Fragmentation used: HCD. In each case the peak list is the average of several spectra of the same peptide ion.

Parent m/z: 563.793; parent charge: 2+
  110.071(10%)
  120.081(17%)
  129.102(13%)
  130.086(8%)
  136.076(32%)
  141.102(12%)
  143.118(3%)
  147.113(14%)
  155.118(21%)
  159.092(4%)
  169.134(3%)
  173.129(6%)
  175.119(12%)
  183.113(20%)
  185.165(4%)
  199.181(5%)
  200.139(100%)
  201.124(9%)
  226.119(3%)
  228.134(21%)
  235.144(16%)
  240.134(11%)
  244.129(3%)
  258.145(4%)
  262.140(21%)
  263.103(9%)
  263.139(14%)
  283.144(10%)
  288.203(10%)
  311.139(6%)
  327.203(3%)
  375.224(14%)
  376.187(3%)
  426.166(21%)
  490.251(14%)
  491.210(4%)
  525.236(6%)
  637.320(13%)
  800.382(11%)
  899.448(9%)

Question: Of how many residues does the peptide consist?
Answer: The peptide is 9 residues long.

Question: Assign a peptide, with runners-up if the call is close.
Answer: NIVYFDLDK
Confidence: 99%

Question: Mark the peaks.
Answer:
F immonium: 120.081
y1-H2O: 129.102
y1-NH3: 130.086
Y immonium: 136.076
y1: 147.113
a2: 200.139
b2: 228.134
int(VY-CO): 235.144
y2-H2O: 244.129
y2: 262.140
int(FD): 263.103
int(VY): 263.139
int(YF-CO): 283.144
int(YF): 311.139
b3: 327.203
y3: 375.224
int(FDL): 376.187
int(YFD): 426.166
int(FDLD): 491.210
int(VYFD): 525.236
y6: 800.382
y7: 899.448

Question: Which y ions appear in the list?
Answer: y1, y2, y3, y6 and y7.

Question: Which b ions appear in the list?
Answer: b2 and b3.